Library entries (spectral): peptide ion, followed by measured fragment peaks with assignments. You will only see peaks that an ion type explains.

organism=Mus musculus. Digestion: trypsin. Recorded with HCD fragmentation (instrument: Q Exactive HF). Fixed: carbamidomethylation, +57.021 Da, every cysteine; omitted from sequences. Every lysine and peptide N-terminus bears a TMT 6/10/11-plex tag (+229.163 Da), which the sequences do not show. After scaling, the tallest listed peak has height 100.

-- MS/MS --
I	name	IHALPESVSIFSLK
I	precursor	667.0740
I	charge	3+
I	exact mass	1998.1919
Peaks
* 120.081;20 "imm. F"
* 159.113;6 "int SV-28"
* 169.097;2 "int SV-18"
* 173.129;14 "int SI-28"
* 187.108;3 "int SV"
* 199.108;17 "int PE-28"
* 201.123;5 "int SI"
* 207.113;4 "int FS-28"
* 209.103;5 "int HA"
* 211.144;2 "int LP"
* 227.103;35 "int PE"
* 230.170;45 "tag ion"
* 235.108;6 "int FS"
* 240.660;9 "b2^2"
* 256.129;6 "int SVS-18"
* 274.140;4 "int SVS"
* 276.179;9 "b3^2"
* 296.124;46 "int PES-18"
* 314.135;34 "int PES"
* 315.259;10 "a1"
* 322.187;4 "int HAL"
* 332.720;6 "b4^2"
* 343.254;21 "b1"
* 376.275;50 "y1"
* 445.769;3 "b6^2"
* 452.319;5 "a2"
* 480.280;4 "b7-18^2"
* 480.313;42 "b2"
* 489.360;27 "y2"
* 500.235;2 "int PESVS"
* 523.356;9 "a3"
* 551.351;97 "b3"
* 558.382;2 "y3-18"
* 573.330;3 "b9-18^2"
* 576.392;40 "y3"
* 636.440;12 "a4"
* 664.435;100 "b4"
* 705.449;3 "y4-18"
* 723.461;39 "y4"
* 836.543;6 "y5"
* 890.531;4 "b6"
* 923.576;7 "y6"
* 924.581;7 "y6 13C"
* 959.550;4 "b7-18"
* 977.560;2 "b7"
* 1145.651;2 "b9-18"
ID confidence: 99%

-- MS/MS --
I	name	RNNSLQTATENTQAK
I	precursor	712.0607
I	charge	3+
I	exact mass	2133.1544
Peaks
* 173.092;7 "int TA"
* 203.103;6 "int TE-28"
* 212.103;6 "int QT-18"
* 213.087;5 "int TE-18"
* 230.113;6 "int QT"
* 230.170;100 "tag ion"
* 231.098;8 "int TE"
* 376.275;71 "y1"
* 447.313;89 "y2"
* 471.770;36 "b6^2"
* 513.290;7 "b7-18^2"
* 522.294;16 "b7^2"
* 557.812;10 "b8^2"
* 558.345;21 "y3-17"
* 575.371;34 "y3"
* 599.331;16 "b9-18^2"
* 608.336;5 "b9^2"
* 672.859;6 "b10^2"
* 673.394;6 "a4"
* 676.419;24 "y4"
* 684.362;16 "b4-17"
* 701.391;8 "b4"
* 773.439;7 "y5-17"
* 786.479;6 "a5"
* 790.462;21 "y5"
* 797.447;20 "b5-17"
* 814.475;15 "b5"
* 925.501;7 "b6-17"
* 942.531;19 "b6"
* 1020.552;5 "y7"
ID confidence: 99%